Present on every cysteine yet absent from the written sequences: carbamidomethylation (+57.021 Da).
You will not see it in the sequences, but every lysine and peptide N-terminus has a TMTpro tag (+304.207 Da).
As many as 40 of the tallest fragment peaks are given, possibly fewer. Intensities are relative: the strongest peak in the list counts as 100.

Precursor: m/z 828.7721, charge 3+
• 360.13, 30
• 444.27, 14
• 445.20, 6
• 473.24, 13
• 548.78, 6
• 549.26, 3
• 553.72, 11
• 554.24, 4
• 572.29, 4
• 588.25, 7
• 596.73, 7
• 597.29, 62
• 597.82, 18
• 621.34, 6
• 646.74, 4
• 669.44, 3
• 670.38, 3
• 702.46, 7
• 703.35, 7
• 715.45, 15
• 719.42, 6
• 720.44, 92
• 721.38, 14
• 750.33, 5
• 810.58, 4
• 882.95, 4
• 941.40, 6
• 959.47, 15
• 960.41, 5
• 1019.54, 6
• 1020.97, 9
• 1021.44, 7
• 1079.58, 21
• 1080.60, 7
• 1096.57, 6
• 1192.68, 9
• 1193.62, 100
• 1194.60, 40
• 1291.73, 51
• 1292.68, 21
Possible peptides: {"TNTVPFDLVPHEDGVDVAVR": "90%"}
Precursor mass error: -1.5 ppm
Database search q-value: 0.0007
Organism: Homo sapiens
Neutral mass: 2483.294 Da
Residues whose order the peaks leave open: T1-T3, P5-D7, E12-D13, G14-D16, V17-R20
Interpreted peaks:
ion	m/z
y4	444.27
y7	715.45
y9	959.47
y10	1096.57
y10(2+)	548.78
y11	1193.62
y11(2+)	597.29
y16(2+)	882.95
b3	621.34
b4	720.44
b7	1079.58
b8	1192.68
b9	1291.73
b16(2+)	1020.97
y9-H2O	941.40
b4-H2O	702.46
b4 isotope	721.38
y9 isotope	960.41
b7 isotope	1080.60
y11 isotope	1194.60

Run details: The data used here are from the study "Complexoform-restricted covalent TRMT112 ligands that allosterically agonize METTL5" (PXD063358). The sample was sourced from Homo sapiens. Conditions of this sample: strain: Ramos; material: cells; extract: streptavidin enrichment of probe-labelled proteins (protein-directed ABPP); method: TMT multiplex, MS3, Orbitrap; multiplexed conditions: DMSO or competitors FWG-1A, FWG-1B, FWG-2A, FWG-2B (50 µM, 3 h) followed by alkyne probes FWG-3A, FWG-3B, FWG-4A, FWG-4B (10 µM, 1 h); fraction: 06. Protease: trypsin. Fragmentation was carried out by CID. Low-resolution MS/MS; allow 0.5 m/z on fragment masses.